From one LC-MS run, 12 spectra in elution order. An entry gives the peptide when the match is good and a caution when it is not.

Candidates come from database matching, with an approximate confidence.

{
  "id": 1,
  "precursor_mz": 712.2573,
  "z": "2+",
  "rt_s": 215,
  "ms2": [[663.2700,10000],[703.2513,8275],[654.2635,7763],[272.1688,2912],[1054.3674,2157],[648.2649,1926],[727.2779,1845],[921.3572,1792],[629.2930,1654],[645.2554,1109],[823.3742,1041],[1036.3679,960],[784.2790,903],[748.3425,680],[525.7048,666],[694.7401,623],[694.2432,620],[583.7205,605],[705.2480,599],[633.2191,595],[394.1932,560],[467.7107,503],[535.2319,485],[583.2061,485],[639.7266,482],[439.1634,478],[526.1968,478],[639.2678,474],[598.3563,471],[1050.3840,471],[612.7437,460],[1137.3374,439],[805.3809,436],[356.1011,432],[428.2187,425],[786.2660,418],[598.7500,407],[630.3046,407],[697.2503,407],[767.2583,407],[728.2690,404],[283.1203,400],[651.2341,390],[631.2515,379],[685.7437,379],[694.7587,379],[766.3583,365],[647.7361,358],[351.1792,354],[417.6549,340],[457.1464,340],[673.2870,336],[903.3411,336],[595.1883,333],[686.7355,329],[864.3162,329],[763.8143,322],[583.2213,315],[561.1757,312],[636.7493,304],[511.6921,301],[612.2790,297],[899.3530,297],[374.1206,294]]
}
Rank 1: EEDEGHSNSS[Phospho]PR (0.95); or EEDEGHSNS[Phospho]SPR (0.05)
The doubt is over which residue is modified.
Formula: C51H79N18O28P
Precursor error: -3.4 ppm
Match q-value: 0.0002
Species: Homo sapiens
Fragment matches (best match): p-H3PO4++ 663.2700; p-H2O++ 703.2513; y2 272.1688; b10-H3PO4 1054.3674; y6 727.2779; y8 921.3572; y6-H3PO4 629.2930; y8-H3PO4 823.3742; b7 784.2790; y9++ 525.7048; y3 439.1634; y4 526.1968; y9 1050.3840; y4-H3PO4 428.2187; y11-H3PO4++ 598.7500; b6 697.2503; y7-H3PO4 766.3583; y11++ 647.7361; y8-H2O 903.3411; y10++ 583.2213; b3 374.1206

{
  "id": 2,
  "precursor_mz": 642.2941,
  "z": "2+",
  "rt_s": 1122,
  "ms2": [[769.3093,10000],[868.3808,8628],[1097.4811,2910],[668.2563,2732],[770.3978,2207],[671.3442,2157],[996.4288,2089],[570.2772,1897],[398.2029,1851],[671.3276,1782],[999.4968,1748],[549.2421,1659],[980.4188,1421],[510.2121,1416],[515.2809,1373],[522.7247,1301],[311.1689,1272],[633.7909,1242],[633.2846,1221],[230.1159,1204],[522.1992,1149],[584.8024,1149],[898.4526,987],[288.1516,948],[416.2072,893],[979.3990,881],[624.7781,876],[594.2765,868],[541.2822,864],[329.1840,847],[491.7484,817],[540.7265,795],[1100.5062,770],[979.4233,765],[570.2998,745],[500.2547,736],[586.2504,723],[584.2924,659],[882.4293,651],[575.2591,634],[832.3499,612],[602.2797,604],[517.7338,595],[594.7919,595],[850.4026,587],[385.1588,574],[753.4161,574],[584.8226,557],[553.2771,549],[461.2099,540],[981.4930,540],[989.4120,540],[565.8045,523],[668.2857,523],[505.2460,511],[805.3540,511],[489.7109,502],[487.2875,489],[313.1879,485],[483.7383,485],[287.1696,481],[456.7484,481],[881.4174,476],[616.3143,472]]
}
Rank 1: SVTQVTEQS[Phospho]PK (0.99)
Formula: C50H87N14O23P
Precursor error: -5.4 ppm
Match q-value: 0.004
Species: Homo sapiens
Fragment matches: y6 769.3093; y7 868.3808; y9 1097.4811; y5 668.2563; y7-H3PO4 770.3978; y6-H3PO4 671.3442; y8 996.4288; y5-H3PO4 570.2772; b4-H2O 398.2029; y9-H3PO4 999.4968; y9++ 549.2421; b5 515.2809; p-NH3++ 633.7909; p-H2O++ 633.2846; y4-NH3 522.1992; y8-H3PO4 898.4526; b3 288.1516; b4 416.2072; y9-NH3++ 540.7265; y8-NH3 979.4233; y9-H3PO4++ 500.2547; y6++ 385.1588; y8-H2O++ 489.7109; a5 487.2875; y3-H3PO4 313.1879; b6 616.3143

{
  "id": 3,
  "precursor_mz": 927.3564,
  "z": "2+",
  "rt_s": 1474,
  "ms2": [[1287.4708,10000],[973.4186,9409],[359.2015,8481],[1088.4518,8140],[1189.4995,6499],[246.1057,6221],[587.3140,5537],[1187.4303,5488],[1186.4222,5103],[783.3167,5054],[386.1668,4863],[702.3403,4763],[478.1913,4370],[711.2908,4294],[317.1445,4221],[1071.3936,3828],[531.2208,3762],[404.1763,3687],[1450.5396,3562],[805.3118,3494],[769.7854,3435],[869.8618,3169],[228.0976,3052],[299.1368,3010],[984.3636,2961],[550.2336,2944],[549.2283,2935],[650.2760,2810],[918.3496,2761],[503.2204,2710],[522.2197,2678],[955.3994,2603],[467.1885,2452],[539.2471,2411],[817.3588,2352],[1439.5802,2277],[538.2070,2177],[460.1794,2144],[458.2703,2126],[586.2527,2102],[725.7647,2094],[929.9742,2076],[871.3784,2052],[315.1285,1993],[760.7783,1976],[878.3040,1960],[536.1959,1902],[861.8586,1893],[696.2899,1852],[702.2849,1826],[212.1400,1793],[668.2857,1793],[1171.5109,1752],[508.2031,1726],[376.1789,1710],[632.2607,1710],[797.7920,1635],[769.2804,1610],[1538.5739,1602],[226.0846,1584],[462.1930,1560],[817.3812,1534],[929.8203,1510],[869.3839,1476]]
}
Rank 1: SSAASYTDSS[Phospho]DDEVSPR (0.95)
Formula: C70H109N20O37P
Precursor error: -1.0 ppm
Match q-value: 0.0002
Species: Homo sapiens
Fragment matches: y11 1287.4708; y9-H3PO4 973.4186; y3 359.2015; y10-H3PO4 1088.4518; y11-H3PO4 1189.4995; b3 246.1057; y5 587.3140; y10 iso1 1187.4303; y10 1186.4222; b8 783.3167; b5-H2O 386.1668; y6 702.3403; b4 317.1445; y9 1071.3936; b5 404.1763; y12 1450.5396; b3-H2O 228.0976; b4-H2O 299.1368; y8 984.3636; b6-H2O 549.2283; b7-H2O 650.2760; p-H2O++ 918.3496; y7 817.3588; y13-H3PO4 1439.5802; y4 458.2703; y12++ 725.7647; y13-NH3++ 760.7783; y9++ 536.1959; b7 668.2857; a5 376.1789; y13++ 769.2804

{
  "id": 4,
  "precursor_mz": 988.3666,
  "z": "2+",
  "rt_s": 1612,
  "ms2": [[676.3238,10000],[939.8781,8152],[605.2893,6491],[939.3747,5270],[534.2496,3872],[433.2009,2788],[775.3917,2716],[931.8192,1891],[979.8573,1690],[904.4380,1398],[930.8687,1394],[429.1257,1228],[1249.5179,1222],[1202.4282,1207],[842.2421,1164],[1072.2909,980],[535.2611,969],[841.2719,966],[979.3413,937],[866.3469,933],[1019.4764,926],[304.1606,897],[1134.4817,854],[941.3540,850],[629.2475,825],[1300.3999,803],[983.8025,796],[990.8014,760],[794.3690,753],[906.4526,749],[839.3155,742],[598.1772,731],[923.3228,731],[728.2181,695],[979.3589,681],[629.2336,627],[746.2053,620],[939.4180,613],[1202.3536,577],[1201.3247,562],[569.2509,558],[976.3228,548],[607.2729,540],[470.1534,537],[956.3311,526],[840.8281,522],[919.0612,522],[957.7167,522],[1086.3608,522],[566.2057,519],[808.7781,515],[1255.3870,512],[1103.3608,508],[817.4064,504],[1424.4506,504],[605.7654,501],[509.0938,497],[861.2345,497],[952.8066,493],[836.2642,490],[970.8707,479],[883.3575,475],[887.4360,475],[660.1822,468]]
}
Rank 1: LSDS[Phospho]DEDDDEVAATEER (0.85); or LS[Phospho]DSDEDDDEVAATEER (0.15)
The doubt is over which residue is modified.
Formula: C73H115N20O42P
Precursor error: -1.5 ppm
Species: Homo sapiens
Fragment matches (best match): y6 676.3238; p-H3PO4++ iso1 939.8781; y5 605.2893; p-H3PO4++ 939.3747; y4 534.2496; y3 433.2009; y7 775.3917; y16++ 931.8192; p-NH3++ 979.8573; y8 904.4380; y11 1249.5179; b11-H3PO4 1202.4282; b7 842.2421; b9 1072.2909; y9 1019.4764; y2 304.1606; y10 1134.4817; b6-H3PO4 629.2475; b11 1300.3999; y15-H3PO4++ 839.3155; b5 598.1772; y16-NH3++ 923.3228; p-H2O++ 979.3589; b10 1201.3247; b10-H3PO4 1103.3608; b13-H2O 1424.4506

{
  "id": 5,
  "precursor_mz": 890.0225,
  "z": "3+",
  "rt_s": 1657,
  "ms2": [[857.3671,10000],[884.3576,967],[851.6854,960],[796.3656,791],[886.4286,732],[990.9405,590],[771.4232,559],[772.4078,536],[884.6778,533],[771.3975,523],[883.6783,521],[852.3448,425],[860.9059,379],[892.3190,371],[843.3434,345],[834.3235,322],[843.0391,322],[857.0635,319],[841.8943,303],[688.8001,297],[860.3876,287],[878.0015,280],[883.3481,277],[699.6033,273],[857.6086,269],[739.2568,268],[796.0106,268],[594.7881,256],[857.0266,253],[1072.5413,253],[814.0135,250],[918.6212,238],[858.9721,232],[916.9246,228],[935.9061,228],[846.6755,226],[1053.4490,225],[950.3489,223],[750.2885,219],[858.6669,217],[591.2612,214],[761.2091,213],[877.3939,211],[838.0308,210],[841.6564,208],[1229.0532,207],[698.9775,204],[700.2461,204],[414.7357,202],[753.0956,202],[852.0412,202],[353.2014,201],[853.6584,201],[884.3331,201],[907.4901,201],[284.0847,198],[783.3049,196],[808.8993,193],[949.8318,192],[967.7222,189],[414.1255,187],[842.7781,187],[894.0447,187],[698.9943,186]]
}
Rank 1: DS[Phospho]YENFNQHHEDSVDGSLTHTR (0.20); or DSY[Phospho]ENFNQHHEDSVDGSLTHTR (0.20); or DSYENFNQHHEDS[Phospho]VDGSLTHTR (0.10)
The doubt is over which residue is modified.
Fragment matches (best match): p-H3PO4+++ 857.3671; p-NH3+++ 884.3576; y21+++ 851.6854; y8 886.4286; y7 771.4232; y10 1072.5413; y16++ 916.9246

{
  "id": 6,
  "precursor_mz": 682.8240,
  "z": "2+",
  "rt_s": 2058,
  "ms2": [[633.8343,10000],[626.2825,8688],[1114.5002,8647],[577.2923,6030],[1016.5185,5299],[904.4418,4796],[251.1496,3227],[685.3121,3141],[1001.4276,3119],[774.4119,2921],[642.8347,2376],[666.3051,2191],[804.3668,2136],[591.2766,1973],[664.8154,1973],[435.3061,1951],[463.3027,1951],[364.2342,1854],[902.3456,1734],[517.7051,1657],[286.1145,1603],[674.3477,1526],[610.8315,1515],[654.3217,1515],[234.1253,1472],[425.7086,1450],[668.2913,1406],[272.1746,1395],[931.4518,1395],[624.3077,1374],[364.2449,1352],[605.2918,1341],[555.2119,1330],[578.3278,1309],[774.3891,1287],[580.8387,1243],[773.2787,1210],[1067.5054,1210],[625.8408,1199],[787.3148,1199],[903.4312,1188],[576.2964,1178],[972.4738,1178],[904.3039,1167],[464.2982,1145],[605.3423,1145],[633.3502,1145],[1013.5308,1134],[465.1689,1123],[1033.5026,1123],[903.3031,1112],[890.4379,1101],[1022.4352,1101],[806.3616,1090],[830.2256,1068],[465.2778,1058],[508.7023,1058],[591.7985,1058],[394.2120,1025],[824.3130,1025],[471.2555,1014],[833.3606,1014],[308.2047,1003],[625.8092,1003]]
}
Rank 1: LHLVDSDS[Phospho]SLAK (0.35); or LHLVDS[Phospho]DSSLAK (0.35); or LHLVDSDSS[Phospho]LAK (0.30)
The doubt is over which residue is modified.
Species: Homo sapiens
Fragment matches (best match): p-H3PO4++ 633.8343; y11++ 626.2825; y10 1114.5002; y11-H3PO4++ 577.2923; y10-H3PO4 1016.5185; b2 251.1496; y9 1001.4276; y8-H3PO4 804.3668; a4 435.3061; b4 463.3027; b3 364.2342; y8 902.3456; b9++ 517.7051; b5 578.3278; y7 787.3148; y9-H3PO4 903.4312; b9-H2O++ 508.7023

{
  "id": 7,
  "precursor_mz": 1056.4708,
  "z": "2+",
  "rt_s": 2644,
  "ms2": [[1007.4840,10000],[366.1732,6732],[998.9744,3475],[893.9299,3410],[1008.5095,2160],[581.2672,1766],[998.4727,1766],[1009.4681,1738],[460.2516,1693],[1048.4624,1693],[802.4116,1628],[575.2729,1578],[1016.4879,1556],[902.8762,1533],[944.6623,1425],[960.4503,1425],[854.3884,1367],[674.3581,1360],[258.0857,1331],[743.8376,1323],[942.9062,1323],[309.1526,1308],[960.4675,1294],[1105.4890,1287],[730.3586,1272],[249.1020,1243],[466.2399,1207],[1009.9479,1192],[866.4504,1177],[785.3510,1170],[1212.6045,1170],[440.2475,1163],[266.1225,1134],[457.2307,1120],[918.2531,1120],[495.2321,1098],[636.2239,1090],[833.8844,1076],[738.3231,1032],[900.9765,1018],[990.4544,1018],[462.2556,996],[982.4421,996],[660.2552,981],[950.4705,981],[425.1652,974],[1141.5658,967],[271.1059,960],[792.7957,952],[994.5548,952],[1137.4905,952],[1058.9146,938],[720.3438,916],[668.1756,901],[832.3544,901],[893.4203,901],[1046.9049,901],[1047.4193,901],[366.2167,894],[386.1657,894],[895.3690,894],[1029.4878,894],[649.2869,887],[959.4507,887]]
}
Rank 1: N[Deamidated]LHQS[Phospho]GFSLSGTQVDEGVR (0.60); or NLHQ[Deamidated]S[Phospho]GFSLSGTQVDEGVR (0.15)
Fragment matches (best match): p-H3PO4++ 1007.4840; b3 366.1732; y18++ 998.9744; y4 460.2516; y7 802.4116; y5 575.2729; b8-H3PO4 854.3884; y6 674.3581; y9 960.4675; y18-NH3++ 990.4544; b14-H3PO4++ 720.3438; y17-H3PO4++ 893.4203; b9-H2O 1047.4193; y10-H2O 1029.4878

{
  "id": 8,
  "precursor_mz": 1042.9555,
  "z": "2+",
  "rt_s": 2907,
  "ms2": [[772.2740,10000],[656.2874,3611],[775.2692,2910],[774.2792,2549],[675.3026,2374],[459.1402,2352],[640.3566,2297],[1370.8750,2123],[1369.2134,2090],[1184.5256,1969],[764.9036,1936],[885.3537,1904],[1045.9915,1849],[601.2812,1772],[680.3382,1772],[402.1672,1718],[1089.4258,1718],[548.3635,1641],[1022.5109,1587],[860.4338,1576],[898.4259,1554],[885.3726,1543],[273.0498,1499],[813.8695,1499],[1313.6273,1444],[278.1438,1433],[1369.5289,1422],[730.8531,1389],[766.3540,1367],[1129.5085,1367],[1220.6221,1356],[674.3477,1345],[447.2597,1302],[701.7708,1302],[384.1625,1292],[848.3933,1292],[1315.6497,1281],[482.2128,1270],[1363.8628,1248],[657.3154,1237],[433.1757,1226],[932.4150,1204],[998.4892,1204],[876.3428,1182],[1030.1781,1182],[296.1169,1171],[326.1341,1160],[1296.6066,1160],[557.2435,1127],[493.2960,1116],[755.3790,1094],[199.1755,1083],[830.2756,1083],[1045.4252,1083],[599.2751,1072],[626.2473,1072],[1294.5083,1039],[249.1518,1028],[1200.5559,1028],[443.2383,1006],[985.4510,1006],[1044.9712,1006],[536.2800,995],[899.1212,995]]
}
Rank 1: KHNLFEDNMALPSES[Phospho]VSS (0.50); or KHNLFEDNMALPSESVS[Phospho]S (0.15)
The doubt is over which residue is modified.
Fragment matches (best match): y7 772.2740; y4 459.1402; b5 640.3566; y8 885.3537; b14++ 813.8695; b11 1313.6273; b9 1129.5085; b15-H3PO4++ 848.3933; b11++ 657.3154; b11-NH3 1296.6066; b4 493.2960; b10 1200.5559

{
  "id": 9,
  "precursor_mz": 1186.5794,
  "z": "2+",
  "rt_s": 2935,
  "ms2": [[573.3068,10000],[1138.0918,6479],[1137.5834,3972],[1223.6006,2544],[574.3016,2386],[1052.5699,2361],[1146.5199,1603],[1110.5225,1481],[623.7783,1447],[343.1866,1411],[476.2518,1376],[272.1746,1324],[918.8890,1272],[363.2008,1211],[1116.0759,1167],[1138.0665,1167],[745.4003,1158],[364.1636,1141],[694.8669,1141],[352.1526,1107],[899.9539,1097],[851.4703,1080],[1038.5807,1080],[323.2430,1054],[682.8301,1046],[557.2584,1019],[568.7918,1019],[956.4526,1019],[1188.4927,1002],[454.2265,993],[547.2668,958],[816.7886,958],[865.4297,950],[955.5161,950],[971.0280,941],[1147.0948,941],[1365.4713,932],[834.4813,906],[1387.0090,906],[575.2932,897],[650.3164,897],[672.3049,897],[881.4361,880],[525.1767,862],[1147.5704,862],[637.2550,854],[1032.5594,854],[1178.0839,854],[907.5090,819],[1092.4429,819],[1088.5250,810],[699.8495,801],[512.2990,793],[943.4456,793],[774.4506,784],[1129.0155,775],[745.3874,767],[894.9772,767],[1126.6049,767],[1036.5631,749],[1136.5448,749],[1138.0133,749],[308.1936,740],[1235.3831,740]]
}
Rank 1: S[Phospho]SDATLPDRPLSPPLTAPPTMK (0.45); or SSDATLPDRPLS[Phospho]PPLTAPPTMK (0.20)
The doubt is over which residue is modified.
Fragment matches (best match): y5 573.3068; p-H3PO4++ iso1 1138.0918; p-H3PO4++ 1137.5834; y10 1052.5699; y4 476.2518; b18-H3PO4++ 899.9539; b6-H3PO4 557.2584; y9 955.5161; p-NH3++ 1178.0839; y17-NH3++ 907.5090; y7 745.3874; int(PPL) 308.1936

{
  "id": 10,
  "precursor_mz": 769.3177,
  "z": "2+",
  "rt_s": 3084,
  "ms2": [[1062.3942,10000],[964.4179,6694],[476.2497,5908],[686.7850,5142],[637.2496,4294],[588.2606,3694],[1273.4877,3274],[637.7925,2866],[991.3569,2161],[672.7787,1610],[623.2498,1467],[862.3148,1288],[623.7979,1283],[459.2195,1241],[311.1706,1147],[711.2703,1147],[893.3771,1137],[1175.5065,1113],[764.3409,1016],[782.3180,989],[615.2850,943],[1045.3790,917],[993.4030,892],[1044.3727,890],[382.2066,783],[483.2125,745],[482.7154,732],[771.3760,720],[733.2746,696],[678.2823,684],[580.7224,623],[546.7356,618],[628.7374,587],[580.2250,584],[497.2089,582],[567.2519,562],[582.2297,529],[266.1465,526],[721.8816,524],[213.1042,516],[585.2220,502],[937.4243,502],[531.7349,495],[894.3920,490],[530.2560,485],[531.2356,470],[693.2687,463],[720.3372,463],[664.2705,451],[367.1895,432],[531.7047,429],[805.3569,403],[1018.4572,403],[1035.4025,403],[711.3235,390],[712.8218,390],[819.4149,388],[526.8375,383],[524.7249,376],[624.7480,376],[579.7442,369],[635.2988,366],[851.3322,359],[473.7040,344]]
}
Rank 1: SLPS[Phospho]HMEEAPNVF (0.55); or S[Phospho]LPSHMEEAPNVF (0.45)
The doubt is over which residue is modified.
Species: Homo sapiens
Fragment matches (best match): b9 1062.3942; b9-H3PO4 964.4179; y4 476.2497; b12++ 686.7850; b11++ 637.2496; b11-H3PO4++ 588.2606; b11 1273.4877; b12-H3PO4++ 637.7925; b8 991.3569; b7 862.3148; y4-NH3 459.2195; int(PNV) 311.1706; b8-H3PO4 893.3771; b11-H3PO4 1175.5065; b7-H3PO4 764.3409; b9-H2O iso1 1045.3790; b9-H2O 1044.3727; int(APNV) 382.2066; b9-H3PO4++ iso1 483.2125; b9-H3PO4++ 482.7154; b6 733.2746; b10++ iso1 580.7224; b11-NH3++ 628.7374; b10++ 580.2250; b10-H3PO4++ iso1 531.7349; y5-NH3 530.2560; b10-H3PO4++ 531.2356; p-H3PO4++ 720.3372; b9++ 531.7047; b6-H3PO4 635.2988

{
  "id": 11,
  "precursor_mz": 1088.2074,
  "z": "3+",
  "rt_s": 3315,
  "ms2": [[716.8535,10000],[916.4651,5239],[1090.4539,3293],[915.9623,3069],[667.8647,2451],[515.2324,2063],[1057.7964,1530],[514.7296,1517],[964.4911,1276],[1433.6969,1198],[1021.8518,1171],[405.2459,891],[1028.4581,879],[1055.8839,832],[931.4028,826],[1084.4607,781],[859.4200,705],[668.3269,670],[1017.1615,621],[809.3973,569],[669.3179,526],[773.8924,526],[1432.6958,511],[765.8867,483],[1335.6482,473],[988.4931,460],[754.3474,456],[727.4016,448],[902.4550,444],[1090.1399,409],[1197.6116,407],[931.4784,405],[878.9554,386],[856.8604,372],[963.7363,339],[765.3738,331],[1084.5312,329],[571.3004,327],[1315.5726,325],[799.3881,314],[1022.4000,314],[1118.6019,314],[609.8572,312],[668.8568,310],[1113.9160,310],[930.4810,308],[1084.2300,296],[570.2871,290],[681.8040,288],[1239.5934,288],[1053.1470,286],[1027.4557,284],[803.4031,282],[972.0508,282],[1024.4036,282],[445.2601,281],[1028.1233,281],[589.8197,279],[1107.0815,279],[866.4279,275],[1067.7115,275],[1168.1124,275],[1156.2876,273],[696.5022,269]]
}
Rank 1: TLSPDPEERPGAEGAPLLPPPLPPPS[Phospho]PPGSGR (0.45); or TLSPDPEERPGAEGAPLLPPPLPPPSPPGS[Phospho]GR (0.10)
The doubt is over which residue is modified.
Fragment matches (best match): y14++ 716.8535; b18++ iso1 916.4651; b18++ 915.9623; y14-H3PO4++ 667.8647; y10++ 514.7296; b19++ 964.4911; int(LPPP) 405.2459; y10 1028.4581; y9 931.4028; b17++ 859.4200; y13++ 668.3269; y14 1432.6958; y13 1335.6482; b15++ 754.3474; y24++ 1197.6116; y10-H3PO4 930.4810; b13-NH3++ 681.8040

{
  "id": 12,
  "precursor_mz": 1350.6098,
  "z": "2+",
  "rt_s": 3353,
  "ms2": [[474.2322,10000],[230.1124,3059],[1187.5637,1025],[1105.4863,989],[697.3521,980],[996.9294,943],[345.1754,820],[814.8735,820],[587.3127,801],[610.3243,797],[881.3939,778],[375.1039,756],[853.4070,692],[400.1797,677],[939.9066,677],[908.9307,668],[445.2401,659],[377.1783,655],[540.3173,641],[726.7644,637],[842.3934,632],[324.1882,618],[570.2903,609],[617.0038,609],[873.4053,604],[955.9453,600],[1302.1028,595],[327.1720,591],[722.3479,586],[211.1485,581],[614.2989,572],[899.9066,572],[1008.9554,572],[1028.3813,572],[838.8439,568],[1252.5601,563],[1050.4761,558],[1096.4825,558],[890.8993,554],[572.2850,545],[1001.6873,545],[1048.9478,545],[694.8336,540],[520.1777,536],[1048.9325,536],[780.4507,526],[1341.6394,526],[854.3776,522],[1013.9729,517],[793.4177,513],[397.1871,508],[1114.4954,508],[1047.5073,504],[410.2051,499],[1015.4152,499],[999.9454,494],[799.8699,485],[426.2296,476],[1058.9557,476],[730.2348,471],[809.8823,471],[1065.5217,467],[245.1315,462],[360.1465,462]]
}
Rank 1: SLGSVSPSSSGFSS[Phospho]PHSGSTISIPFPN (0.20); or SLGSVSPSSSGFSSPHSGS[Phospho]TISIPFPN (0.10); or SLGSVSPSSSGFSSPHS[Phospho]GSTISIPFPN (0.05)
The doubt is over which residue is modified.
Fragment matches (best match): y4 474.2322; y2 230.1124; b8-H2O 697.3521; b4 345.1754; y5 587.3127; int(SIPF) 445.2401; y3 377.1783; y5-NH3 570.2903; b5-H2O 426.2296

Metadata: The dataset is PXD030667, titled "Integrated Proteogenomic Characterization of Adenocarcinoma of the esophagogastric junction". Sample species: Homo sapiens. Digestion: trypsin. The instrument in this experiment was autoflex.